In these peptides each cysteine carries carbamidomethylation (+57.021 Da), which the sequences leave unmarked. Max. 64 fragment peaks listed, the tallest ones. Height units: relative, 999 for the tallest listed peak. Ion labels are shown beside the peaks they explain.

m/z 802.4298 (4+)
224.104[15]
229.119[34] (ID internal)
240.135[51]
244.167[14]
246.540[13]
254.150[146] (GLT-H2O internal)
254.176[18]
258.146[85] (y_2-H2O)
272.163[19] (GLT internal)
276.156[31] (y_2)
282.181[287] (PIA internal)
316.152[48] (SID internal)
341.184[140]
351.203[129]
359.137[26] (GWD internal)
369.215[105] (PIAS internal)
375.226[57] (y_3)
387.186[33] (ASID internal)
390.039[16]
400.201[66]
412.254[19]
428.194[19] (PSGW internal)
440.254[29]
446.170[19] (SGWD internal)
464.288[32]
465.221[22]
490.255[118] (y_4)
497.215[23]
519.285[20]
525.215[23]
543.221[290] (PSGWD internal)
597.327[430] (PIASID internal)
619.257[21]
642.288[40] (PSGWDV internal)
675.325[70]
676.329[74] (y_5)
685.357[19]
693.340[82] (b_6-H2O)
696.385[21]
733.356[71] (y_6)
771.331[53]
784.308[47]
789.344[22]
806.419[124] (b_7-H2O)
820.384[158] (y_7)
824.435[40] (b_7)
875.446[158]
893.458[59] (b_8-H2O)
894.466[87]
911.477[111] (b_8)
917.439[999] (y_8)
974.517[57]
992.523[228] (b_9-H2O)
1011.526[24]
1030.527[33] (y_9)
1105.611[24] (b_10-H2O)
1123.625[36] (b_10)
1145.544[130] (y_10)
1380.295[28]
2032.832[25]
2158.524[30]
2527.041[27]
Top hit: EPFHSILSVLSGLTVPIASIDIPSGWDVEK
Reliability: 90%
Modifications: none; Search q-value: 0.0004; Protein: NAD(P)H-hydrate epimerase (Naxe, Q8K4Z3); Residues: 192-221; Neutral mass: 3205.690 Da

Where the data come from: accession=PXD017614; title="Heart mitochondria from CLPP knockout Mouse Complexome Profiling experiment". organism=Mus musculus. The protease here was trypsin. The experiment used Q Exactive as its mass spectrometer. The peak lists were processed by MaxQuant, which moves fragments of known charge to their 1+ m/z.